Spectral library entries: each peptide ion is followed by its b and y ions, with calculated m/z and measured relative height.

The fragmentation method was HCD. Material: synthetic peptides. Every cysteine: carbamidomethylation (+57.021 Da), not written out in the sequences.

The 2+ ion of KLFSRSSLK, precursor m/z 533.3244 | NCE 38
147.113 439 y1
242.186 76 b2
260.197 91 y2
434.261 45 y4
469.277 45 y8++
677.394 242 y6
806.452 182 b7
824.462 999 y7
919.536 166 b8
937.547 862 y8

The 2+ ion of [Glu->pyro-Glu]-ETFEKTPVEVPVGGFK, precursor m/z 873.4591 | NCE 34
147.113 80 y1
294.181 60 y2
351.203 70 y3
360.155 80 b3
408.224 280 y4
489.198 50 b4
507.293 50 y5
514.792 40 y10++
604.345 999 y6
617.293 30 b5
629.364 10 y12++
703.414 140 y7
718.341 270 b6
832.456 80 y8
914.462 10 b8
931.525 30 y9
1028.578 420 y10
1043.504 20 b9
1129.625 120 y11
1142.573 20 b10
1257.720 20 y12

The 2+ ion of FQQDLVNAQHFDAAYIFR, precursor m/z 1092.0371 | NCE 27
175.119 166 y1
276.134 333 b2
322.187 166 y2
519.220 333 b4
598.335 166 y4
632.304 333 b5
731.372 333 b6
740.409 500 y6
832.931 333 y14++
855.436 333 y7
916.452 166 b8
954.474 500 y16++
1002.504 500 y8
1139.563 833 y9
1267.622 500 y10
1338.659 333 y11
1443.665 166 b12
1452.702 999 y12
1551.770 500 y13

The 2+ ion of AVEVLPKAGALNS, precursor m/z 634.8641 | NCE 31
106.050 60 y1
171.113 360 b2
220.093 140 y2
300.155 519 b3
333.177 20 y3
379.214 20 y8++
399.224 330 b4
461.235 20 y5
512.308 60 b5
532.273 50 y6
660.367 50 y7
757.420 999 y8
808.493 20 b8
865.514 30 b9
870.504 300 y9
936.551 50 b10
969.573 170 y10
1098.615 80 y11

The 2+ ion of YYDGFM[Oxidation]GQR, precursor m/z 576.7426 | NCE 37
175.119 351 y1
254.121 108 y4++
303.178 54 y2
327.134 135 b2
360.199 324 y3
442.161 54 b3
507.234 243 y4
654.303 108 y5
711.324 675 y6
826.351 999 y7
989.415 243 y8

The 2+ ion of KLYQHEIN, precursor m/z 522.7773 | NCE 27
133.061 360 y1
242.186 70 b2
246.145 210 y2
335.687 170 b5++
400.208 999 b6++
456.751 579 b7++
512.246 200 y4
640.305 60 y5
670.367 200 b5
799.410 500 b6
803.368 300 y6
912.494 190 b7
916.452 230 y7

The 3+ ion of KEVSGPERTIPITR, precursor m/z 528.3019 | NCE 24
175.119 20 y1
258.145 20 b2
357.213 40 b3
428.772 30 y7++
486.303 110 y4
541.819 30 y9++
549.301 140 b10++
570.330 70 y10++
613.846 240 y11++
654.370 20 b12++
663.380 599 y12++
700.435 10 y6
704.893 30 b13++
727.902 999 y13++

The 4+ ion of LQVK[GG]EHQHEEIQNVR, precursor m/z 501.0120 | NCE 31
175.119 240 y1
242.150 470 b2
258.648 50 y4++
274.187 120 y2
315.190 30 y5++
341.218 30 b3
388.230 689 y3
415.211 50 b9+++
458.225 150 b10+++
489.262 50 b7++
495.920 40 b11+++
512.762 130 y8++
516.289 779 y4
554.276 230 y12+++
576.791 50 y9++
587.299 999 y13+++
629.373 330 y5
629.986 160 y14+++
645.321 160 y10++
686.834 649 b10++
709.842 190 y11++
743.376 100 b11++
758.416 300 y6
830.911 280 y12++
887.458 160 y7
1024.517 70 y8

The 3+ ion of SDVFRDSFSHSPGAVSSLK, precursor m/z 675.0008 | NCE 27
147.113 150 y1
203.066 10 b2
260.197 40 y2
302.135 20 b3
347.229 20 y3
379.724 150 y8++
423.240 50 y9++
434.261 40 y4
491.769 90 y10++
533.329 30 y5
535.285 30 y11++
589.765 370 b10++
605.304 20 b5
633.281 959 b11++
652.336 90 y13++
661.388 80 y7
681.807 20 b12++
710.318 40 b13++
720.331 100 b6
745.837 80 b14++
758.441 999 y8
795.371 90 b15++
807.363 30 b7
838.887 30 b16++
845.473 310 y9
861.434 30 y16++
882.403 60 b17++
938.945 40 b18++
954.432 50 b8
982.532 30 y10
1041.464 230 b9
1178.522 60 b10
1265.555 40 b11

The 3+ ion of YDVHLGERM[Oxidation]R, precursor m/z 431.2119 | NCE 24
175.119 20 y1
239.631 10 y3++
279.098 270 b2
332.663 80 y5++
378.166 10 b3
389.205 180 y6++
457.735 509 y7++
478.255 10 y3
507.269 789 y8++
515.225 30 b4
564.783 999 y9++
628.309 10 b5

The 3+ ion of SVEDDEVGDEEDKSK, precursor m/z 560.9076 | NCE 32
147.113 40 y1
187.108 450 b2
234.145 110 y2
316.150 30 b3
362.240 130 y3
368.180 10 y6++
425.693 20 y7++
431.177 10 b4
454.204 130 y8++
477.267 90 y4
503.738 140 y9++
568.259 70 y10++
606.309 90 y5
625.773 180 y11++
675.247 30 b6
683.286 230 y12++
735.352 160 y6
747.808 609 y13++
797.342 30 y14++
850.379 130 y7
907.400 999 y8
1006.469 280 y9
1135.511 50 y10
1250.538 50 y11